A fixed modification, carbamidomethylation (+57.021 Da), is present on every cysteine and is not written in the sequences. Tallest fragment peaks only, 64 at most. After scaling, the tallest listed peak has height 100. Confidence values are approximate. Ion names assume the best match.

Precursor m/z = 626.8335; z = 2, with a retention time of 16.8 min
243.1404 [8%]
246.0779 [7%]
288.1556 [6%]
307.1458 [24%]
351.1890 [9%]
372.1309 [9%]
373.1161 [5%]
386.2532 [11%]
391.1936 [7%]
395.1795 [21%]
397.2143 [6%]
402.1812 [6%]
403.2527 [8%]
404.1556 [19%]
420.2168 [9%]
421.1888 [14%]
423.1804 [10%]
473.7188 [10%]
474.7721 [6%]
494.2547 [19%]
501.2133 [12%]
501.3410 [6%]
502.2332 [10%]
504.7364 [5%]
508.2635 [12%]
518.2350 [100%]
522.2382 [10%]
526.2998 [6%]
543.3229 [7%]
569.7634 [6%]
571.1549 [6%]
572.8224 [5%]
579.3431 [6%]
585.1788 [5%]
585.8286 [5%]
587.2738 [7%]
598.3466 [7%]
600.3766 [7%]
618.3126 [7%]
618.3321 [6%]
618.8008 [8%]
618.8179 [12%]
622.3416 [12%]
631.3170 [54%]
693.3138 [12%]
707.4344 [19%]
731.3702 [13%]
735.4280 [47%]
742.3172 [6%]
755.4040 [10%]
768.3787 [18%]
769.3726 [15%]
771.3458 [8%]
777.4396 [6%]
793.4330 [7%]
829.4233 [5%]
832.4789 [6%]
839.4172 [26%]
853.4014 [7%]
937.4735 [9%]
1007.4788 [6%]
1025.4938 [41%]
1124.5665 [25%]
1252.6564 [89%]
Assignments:
* 307.1458 = y2
* 421.1888 = y3
* 518.2350 = y4
* 631.3170 = y5
* 768.3787 = y6
* 839.4172 = y7
* 420.2168 = y7 2+
* 1025.4938 = y8
* 1124.5665 = y9
* 622.3416 = b5
* 735.4280 = b6
* 832.4789 = b7
* 404.1556 = y3-NH3
* 501.2133 = y4-NH3
* 504.7364 = y8-NH3 2+
* 386.2532 = a3
* 707.4344 = a6
* 618.3126 = parent-NH3 2+
* 1252.6564 = parent
* 372.1309 = internal PNC
* 395.1795 = internal WAH
* 508.2635 = internal WAHL
Top candidate: KVWAHLPNCK
Match confidence: very high
PTMs: only the fixed ones
Monoisotopic mass: 1251.6546 Da
Error: -1.8 ppm
Bonds covered: 8 of 9
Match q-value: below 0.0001

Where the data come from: The proteins underwent trypsin digestion. MS/MS acquired on timsTOF Pro.